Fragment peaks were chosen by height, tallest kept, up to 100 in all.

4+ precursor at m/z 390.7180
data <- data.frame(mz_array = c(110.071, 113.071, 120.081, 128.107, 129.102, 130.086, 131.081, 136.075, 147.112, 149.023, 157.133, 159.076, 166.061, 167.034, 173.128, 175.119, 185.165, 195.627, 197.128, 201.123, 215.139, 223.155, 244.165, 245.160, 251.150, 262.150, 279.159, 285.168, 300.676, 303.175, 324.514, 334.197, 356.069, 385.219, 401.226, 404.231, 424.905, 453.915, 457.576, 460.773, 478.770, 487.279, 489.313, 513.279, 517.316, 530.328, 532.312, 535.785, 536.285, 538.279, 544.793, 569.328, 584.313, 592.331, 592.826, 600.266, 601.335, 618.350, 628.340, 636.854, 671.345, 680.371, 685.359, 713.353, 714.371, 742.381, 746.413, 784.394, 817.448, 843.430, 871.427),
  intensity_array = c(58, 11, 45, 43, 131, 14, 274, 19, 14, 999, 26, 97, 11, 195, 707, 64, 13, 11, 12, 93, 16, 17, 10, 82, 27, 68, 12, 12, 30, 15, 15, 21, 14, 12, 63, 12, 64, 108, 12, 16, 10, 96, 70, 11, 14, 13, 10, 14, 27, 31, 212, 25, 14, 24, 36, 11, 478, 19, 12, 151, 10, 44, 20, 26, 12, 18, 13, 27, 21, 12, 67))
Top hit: SLSAIDRAGAEVKSR
How sure: 0.99
Formula: C64H114N22O23
Calculated monoisotopic mass: 1558.8427 Da
Matched intensity: 58%
Neutral mass: 1558.843 Da
Fragment matches: a2 173.128 | y11^2 601.335 | internal SA-CO 131.081 | y10^2 544.793 | y12^2 636.854 | y13^3 453.915 | internal SA 159.076 | y9^2 487.279 | b2 201.123 | y4^2 245.160 | y4 489.313 | y2 262.150 | y1 175.119 | y12^3 424.905 | y11^3 401.226 | y13^2 680.371 | y11-NH3^2 592.826 | y5-H2O^2 300.676 | y11-H2O^2 592.331 | y8 817.448 | y5 618.350 | y10-H2O^2 535.785 | y7 746.413 | internal RAG 285.168 | y12-NH3^2 628.340 | internal IDR 385.219 | y3^2 195.627 | y9-NH3^2 478.770

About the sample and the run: Species listed for the study: Homo sapiens and Mus musculus. Digestion protease: trypsin. The instrument used was Q Exactive.